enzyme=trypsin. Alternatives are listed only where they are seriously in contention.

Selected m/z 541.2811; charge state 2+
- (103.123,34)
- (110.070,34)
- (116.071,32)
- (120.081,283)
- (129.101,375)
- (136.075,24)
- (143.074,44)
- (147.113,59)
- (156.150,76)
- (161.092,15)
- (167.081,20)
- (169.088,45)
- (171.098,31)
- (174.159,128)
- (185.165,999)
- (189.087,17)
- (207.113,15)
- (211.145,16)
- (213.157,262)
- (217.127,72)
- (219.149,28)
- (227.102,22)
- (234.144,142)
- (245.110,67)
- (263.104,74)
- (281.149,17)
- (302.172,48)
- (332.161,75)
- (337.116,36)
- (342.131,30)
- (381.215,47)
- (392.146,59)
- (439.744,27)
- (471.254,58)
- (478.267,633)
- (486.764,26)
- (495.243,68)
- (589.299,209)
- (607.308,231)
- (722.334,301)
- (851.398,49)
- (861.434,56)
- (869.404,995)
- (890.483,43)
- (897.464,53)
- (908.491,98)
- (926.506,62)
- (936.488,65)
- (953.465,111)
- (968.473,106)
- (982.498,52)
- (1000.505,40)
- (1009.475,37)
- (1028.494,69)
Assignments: 147.113 [y1], 234.144 [y2], 381.215 [y3], 478.267 [y4], 607.308 [y5], 722.334 [y6], 869.404 [y7], 968.473 [y8], 213.157 [b2], 129.101 [y1-H2O], 589.299 [y5-H2O], 851.398 [y7-H2O], 185.165 [a2], 227.102 [internal-EP], 263.104 [internal-FD], 332.161 [internal-PFS], 342.131 [internal-DEP], 392.146 [internal-FDE], 120.081 [imm F]
Possible identities:
1) LVFDEPFSK | 0.99
Elemental formula: C52H76N10O15; Mass error: -1.4 ppm; Bonds covered: 8 of 8; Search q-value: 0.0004; Observed mass: 1080.548 Da; Stretches of unproven order: none